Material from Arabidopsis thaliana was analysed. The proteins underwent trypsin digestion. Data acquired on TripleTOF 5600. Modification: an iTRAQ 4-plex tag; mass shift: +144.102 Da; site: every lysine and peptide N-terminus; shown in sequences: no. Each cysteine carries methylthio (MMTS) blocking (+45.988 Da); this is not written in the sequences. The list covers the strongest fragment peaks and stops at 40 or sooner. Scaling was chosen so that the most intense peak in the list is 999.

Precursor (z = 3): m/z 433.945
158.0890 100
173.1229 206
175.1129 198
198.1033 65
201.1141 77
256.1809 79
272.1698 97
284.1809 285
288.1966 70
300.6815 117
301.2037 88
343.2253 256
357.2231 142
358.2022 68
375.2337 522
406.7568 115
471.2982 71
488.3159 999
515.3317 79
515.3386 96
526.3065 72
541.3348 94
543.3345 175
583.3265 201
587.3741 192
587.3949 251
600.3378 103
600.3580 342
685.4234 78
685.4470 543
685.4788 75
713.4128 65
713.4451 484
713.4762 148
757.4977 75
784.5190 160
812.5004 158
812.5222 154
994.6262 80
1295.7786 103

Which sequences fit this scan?
RLEGLVLSIR (0.99)

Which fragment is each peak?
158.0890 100 ?
173.1229 206 ?
175.1129 198 ?
198.1033 65 ?
201.1141 77 ?
256.1809 79 ?
272.1698 97 b3(2+)
284.1809 285 ?
288.1966 70 ?
300.6815 117 b4(2+)
301.2037 88 ?
343.2253 256 ?
357.2231 142 b5(2+)
358.2022 68 y3-17
375.2337 522 y3
406.7568 115 b6(2+)
471.2982 71 y4-17
488.3159 999 y4
515.3317 79 ?
515.3386 96 a3
526.3065 72 b3-17
541.3348 94 ?
543.3345 175 b3
583.3265 201 b4-17
587.3741 192 ?
587.3949 251 y5
600.3378 103 ?
600.3580 342 b4
685.4234 78 ?
685.4470 543 a5
685.4788 75 ?
713.4128 65 ?
713.4451 484 b5
713.4762 148 ?
757.4977 75 y7
784.5190 160 ?
812.5004 158 b6
812.5222 154 ?
994.6262 80 b8-18
1295.7786 103 ?

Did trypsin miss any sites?
1 missed, following R1.

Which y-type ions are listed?
y3, y4, y5 and y7.

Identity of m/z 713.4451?
m/z 713.4451: b5, the first 5 residues (RLEGL), charge 1+.

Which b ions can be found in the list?
b3, b4, b5 and b6.